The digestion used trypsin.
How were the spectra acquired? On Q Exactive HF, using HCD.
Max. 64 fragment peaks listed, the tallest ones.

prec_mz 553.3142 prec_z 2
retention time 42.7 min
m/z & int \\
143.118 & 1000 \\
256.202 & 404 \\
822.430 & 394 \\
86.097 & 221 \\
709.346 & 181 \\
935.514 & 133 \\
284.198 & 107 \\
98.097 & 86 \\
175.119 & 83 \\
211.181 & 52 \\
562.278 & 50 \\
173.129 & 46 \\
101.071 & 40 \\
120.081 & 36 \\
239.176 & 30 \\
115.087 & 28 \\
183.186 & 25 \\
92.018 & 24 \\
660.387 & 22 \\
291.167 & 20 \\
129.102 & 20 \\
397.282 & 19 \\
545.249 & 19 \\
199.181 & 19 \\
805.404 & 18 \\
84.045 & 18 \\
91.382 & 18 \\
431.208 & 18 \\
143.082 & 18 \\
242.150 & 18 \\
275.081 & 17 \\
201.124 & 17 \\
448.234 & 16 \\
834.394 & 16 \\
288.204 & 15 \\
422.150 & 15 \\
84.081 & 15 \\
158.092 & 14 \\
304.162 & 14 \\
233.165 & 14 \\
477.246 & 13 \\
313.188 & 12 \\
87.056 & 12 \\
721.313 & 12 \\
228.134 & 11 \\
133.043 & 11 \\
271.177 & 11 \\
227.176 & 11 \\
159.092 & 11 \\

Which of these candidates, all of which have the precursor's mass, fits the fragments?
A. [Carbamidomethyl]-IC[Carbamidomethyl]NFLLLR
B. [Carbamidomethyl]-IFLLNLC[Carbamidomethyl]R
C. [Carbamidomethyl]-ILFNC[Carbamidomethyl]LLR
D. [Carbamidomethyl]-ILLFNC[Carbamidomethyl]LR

Answer: D
A count of matched b and y ions gives 3 for A, 4 for B, 5 for C and 9 for D.

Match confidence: 0.90
Assigned peaks:
a1	143.118
a2	256.202
y6	822.430
imm L/I	86.097
y5	709.346
y7	935.514
b2	284.198
y1	175.119
y4	562.278
imm F	120.081
b3	397.282
y4-NH3	545.249
internal LL-CO	199.181
y6-NH3	805.404
y3-NH3	431.208
internal NC[Carbamidomethyl]	275.081
y3	448.234
y2	288.204
internal FNC[Carbamidomethyl]	422.150
y1-NH3	158.092
imm N	87.056
imm C(cam)	133.043
y2-NH3	271.177
internal LL	227.176